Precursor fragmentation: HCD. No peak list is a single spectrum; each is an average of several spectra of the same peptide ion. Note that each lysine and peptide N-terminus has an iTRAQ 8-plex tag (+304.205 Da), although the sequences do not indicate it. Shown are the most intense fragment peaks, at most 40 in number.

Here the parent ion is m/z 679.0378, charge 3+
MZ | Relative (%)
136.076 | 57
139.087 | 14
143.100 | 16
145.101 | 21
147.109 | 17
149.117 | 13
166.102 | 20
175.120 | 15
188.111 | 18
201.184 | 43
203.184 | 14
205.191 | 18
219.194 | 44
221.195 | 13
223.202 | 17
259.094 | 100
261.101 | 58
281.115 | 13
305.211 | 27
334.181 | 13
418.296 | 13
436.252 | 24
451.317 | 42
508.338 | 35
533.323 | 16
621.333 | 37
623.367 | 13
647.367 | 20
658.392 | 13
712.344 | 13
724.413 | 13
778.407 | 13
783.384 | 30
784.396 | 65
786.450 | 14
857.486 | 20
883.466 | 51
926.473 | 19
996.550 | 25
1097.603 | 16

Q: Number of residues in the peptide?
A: Its length is 14 residues.

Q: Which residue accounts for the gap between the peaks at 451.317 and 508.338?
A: The spacing of 57.021 matches glycine (G), whose residue mass is 57.021.

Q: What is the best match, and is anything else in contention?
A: MGGAYVLISDTDGK (confidence 0.99)

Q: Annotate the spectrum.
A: 784.396 [b(5)]; 136.076 [imm Y]; 883.466 [b(6)]; 451.317 [y(1)]; 621.333 [b(4)]; 508.338 [y(2)]; 305.211 [cleaved tag]; 996.550 [b(7)]; 436.252 [b(1)]; 926.473 [y(6)]; 623.367 [y(3)]; 334.181 [int(AYV)]; 724.413 [y(4)]

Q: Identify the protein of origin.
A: Nickel/cobalt homeostasis protein RcnB (rcnB, P64534), residues 86 to 99.

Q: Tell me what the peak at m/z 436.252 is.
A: At m/z 436.252 the ion is b(1), which denotes the first residue (M), charge 1+.

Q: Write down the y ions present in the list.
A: y1, y2, y3, y4 and y6.